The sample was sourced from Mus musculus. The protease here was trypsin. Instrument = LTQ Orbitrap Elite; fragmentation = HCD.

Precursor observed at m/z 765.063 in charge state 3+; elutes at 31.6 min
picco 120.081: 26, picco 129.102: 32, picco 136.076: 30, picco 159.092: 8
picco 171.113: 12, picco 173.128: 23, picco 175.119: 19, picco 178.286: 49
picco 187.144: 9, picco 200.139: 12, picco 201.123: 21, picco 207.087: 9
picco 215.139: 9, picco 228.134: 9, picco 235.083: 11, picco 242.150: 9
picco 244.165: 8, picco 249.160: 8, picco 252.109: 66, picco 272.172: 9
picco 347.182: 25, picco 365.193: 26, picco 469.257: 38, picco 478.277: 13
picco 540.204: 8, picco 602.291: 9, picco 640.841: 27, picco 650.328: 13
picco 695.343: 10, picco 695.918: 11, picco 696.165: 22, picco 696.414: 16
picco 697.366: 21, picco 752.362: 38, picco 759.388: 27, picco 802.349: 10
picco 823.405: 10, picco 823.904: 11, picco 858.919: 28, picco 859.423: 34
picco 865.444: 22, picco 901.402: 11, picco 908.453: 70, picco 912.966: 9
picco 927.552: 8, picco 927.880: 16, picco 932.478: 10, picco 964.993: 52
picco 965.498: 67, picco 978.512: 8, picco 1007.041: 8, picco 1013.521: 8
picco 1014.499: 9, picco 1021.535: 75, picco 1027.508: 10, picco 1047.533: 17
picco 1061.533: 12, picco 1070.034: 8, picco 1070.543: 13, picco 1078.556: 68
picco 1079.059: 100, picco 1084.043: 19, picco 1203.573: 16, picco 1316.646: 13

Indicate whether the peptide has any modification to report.
No.

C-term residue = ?
R, that is, arginine.

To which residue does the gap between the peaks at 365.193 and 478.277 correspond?
That is a gap of 113.084, so it matches leucine or isoleucine (L/I) (residue mass 113.084).

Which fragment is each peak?
y1 175.119
y3 469.257
y5 697.366
y10++ 640.841
y13++ 823.405
y14++ 858.919
y15++ 908.453
y16++ 964.993
y17++ 1021.535
y18++ 1078.556
b2 252.109
b3 365.193
b4 478.277
b16++ 912.966
b2-NH3 235.083
b3-H2O 347.182
prec-NH3+++ 759.388
VA internal 171.113
NL-CO internal 200.139
NL internal 228.134
F immonium 120.081
Y immonium 136.076
y13++ isotope 823.904
y14++ isotope 859.423
y16++ isotope 965.498
y18++ isotope 1079.059

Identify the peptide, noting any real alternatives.
HNLIVASYDVVRNDIDFFR (almost certain, 99%)